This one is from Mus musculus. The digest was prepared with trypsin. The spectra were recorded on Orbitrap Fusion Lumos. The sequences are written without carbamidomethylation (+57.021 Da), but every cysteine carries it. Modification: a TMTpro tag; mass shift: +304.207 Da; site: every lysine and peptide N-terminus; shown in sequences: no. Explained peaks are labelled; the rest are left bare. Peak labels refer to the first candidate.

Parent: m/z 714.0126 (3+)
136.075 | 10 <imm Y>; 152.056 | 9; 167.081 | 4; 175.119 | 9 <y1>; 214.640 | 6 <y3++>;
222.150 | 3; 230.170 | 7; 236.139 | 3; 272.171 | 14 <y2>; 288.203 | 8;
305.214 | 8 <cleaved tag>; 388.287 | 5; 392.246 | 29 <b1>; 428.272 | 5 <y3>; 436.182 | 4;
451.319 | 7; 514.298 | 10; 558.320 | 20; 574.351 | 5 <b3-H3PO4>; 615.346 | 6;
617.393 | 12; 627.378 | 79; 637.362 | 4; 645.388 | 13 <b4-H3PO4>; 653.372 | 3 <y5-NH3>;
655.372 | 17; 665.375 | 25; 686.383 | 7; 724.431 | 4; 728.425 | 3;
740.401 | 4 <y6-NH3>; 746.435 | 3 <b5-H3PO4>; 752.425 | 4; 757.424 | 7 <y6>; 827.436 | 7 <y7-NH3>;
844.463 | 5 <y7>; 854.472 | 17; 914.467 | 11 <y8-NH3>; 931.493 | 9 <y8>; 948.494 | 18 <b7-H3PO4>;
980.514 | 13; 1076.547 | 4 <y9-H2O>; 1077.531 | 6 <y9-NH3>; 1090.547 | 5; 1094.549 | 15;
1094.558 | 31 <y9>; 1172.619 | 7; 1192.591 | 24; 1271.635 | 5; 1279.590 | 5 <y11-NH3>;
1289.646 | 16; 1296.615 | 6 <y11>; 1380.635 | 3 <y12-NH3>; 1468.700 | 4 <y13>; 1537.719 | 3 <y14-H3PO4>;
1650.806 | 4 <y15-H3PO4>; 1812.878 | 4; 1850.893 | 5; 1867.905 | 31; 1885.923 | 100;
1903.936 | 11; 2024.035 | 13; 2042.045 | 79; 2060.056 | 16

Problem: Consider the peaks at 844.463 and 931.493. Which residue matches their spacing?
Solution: The interval measures 87.030 and matches serine (S), residue mass 87.032.

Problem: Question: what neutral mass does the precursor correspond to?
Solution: With 1.00728 as the proton mass, (m/z − 1.00728) × 3 = 2139.016 Da.

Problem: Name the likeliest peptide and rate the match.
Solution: SLS(ph)ATSDYSSSLERPR (prob. 0.98)

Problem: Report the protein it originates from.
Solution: Myomegalin (Pde4dip, Q80YT7), residues 1327 to 1342.

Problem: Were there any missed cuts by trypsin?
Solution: No missed sites.

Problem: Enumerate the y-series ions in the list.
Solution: y1, y2, y3, y6, y7, y8, y9, y11 and y13.